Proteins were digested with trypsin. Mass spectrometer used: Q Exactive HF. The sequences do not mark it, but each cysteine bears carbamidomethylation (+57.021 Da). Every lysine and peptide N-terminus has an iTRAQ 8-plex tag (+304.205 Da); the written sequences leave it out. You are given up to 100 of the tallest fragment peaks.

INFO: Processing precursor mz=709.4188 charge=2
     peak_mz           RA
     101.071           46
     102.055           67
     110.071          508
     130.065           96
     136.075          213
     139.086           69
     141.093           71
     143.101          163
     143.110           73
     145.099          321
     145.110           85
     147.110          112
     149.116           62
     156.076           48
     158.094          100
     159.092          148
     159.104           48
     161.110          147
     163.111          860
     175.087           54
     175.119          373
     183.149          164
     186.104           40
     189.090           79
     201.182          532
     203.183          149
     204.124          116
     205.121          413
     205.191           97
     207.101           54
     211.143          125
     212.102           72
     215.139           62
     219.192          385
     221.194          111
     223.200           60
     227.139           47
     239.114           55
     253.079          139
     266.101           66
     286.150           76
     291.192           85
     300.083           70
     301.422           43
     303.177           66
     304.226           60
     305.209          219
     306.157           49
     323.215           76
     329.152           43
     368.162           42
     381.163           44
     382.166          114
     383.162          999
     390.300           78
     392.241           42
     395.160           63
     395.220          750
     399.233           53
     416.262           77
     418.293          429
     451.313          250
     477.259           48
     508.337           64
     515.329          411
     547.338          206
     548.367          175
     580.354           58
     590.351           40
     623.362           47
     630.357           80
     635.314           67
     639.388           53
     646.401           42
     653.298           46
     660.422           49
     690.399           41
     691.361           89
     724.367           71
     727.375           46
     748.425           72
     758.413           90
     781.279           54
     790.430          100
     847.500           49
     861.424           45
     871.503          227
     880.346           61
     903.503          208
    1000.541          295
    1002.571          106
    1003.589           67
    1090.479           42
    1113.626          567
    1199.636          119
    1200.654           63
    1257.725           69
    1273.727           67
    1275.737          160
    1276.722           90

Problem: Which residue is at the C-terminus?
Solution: The residue is arginine (R).

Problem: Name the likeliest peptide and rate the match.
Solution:
1. LELQDVLGAR, very strong, 99%

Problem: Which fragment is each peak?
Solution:
- 175.119: y1
- 303.177: y3
- 416.262: y4
- 515.329: y5
- 630.357: y6
- 758.413: y7
- 871.503: y8
- 1000.541: y9
- 418.293: b1
- 547.338: b2
- 660.422: b3
- 903.503: b5
- 1002.571: b6
- 158.094: y1-NH3
- 286.150: y3-NH3
- 399.233: y4-NH3
- 390.300: a1
- 101.071: Q immonium
- 102.055: E immonium
- 305.209: intact tag

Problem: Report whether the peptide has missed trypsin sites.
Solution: Count: 0.

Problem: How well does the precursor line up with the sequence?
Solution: The error is -0.9 ppm relative to the theoretical m/z of 709.4194.

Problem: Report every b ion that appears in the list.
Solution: b1, b2, b3, b5 and b6.